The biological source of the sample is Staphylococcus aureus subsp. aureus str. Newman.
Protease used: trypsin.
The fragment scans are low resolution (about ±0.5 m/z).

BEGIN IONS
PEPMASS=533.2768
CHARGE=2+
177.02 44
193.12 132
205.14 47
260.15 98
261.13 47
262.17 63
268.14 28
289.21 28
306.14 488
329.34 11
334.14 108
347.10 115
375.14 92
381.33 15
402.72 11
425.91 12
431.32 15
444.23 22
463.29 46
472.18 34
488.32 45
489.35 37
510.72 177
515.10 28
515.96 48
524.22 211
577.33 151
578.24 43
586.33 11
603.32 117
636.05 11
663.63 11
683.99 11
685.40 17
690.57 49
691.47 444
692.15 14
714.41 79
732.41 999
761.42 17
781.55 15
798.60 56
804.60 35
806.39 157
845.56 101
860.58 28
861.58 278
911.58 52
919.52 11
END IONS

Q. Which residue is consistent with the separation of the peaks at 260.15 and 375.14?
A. Taking the difference yields 114.99, in agreement with aspartate (D), residue mass 115.03.

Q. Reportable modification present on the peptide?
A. Yes; carbamidomethylation on the N-terminus.

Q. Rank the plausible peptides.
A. [Carbamidomethyl]-YLEDIDLK (0.90)

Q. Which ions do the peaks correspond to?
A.
193.12,a_1
260.15,y_2
306.14,a_2
334.14,b_2
375.14,y_3
463.29,b_3
488.32,y_4
524.22,precursor-H2O^2
603.32,y_5
691.47,b_5
714.41,y_6-H2O
732.41,y_6
806.39,b_6
845.56,y_7

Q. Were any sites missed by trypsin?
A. No.

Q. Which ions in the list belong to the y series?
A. y2, y3, y4, y5, y6 and y7.

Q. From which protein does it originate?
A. Uncharacterized protein (NWMN_0347, A0A0H3K6W6), residues 78 to 85.